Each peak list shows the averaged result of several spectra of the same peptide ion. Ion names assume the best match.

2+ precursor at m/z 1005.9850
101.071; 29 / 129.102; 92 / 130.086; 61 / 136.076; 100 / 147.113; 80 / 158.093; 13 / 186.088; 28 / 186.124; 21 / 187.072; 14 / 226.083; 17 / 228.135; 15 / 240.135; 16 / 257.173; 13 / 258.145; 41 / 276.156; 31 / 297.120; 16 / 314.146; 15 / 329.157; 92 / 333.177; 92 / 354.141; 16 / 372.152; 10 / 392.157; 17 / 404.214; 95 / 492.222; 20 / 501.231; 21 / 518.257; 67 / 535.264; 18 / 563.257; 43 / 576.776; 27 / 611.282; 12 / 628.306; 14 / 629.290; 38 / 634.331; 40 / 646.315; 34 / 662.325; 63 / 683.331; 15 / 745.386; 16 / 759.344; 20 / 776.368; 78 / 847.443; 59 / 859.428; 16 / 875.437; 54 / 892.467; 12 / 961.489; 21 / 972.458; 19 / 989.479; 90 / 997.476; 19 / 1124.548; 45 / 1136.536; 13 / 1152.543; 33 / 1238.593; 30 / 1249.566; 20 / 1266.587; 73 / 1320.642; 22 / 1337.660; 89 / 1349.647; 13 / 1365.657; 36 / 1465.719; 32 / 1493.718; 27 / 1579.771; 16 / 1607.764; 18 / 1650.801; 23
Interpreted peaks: y1 147.113 | y2 276.156 | y3 333.177 | y4 404.214 | y5 518.257 | y6 646.315 | y7 745.386 | y8 859.428 | y10 1136.536 | y12 1349.647 | b3 329.157 | b4 492.222 | b5 563.257 | b6 662.325 | b7 776.368 | b8 875.437 | b9 989.479 | b10 1152.543 | b10++ 576.776 | b11 1266.587 | b12 1365.657 | b12++ 683.331 | b13 1493.718 | b14 1607.764 | y1-H2O 129.102 | y1-NH3 130.086 | y2-H2O 258.145 | y5-NH3 501.231 | y6-H2O 628.306 | y6-NH3 629.290 | b7-NH3 759.344 | b9-NH3 972.458 | b11-NH3 1249.566 | a5 535.264 | a6 634.331 | a8 847.443 | a9 961.489 | a10 1124.548 | a11 1238.593 | a12 1337.660 | a13 1465.719 | a14 1579.771 | prec-NH3++ 997.476 | int(NA-CO) 158.093 | int(NA) 186.088 | int(GE) 187.072 | int(VQ) 228.135 | int(QNA) 314.146 | int(NAGE) 372.152 | int(NYN) 392.157 | imm. Q 101.071 | imm. Y 136.076
Assignment: RGDYAVNVNYNVQNAGEK
Reliability: 0.99
Next best: none
Backbone bonds with an ion: 15 of 17 | Protein: Membrane protein insertase YidC (yidC, P25714) | Protein positions: 169-186 | Protein's organism: Escherichia coli

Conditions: Organism(s): Escherichia coli. The fragments were produced by HCD.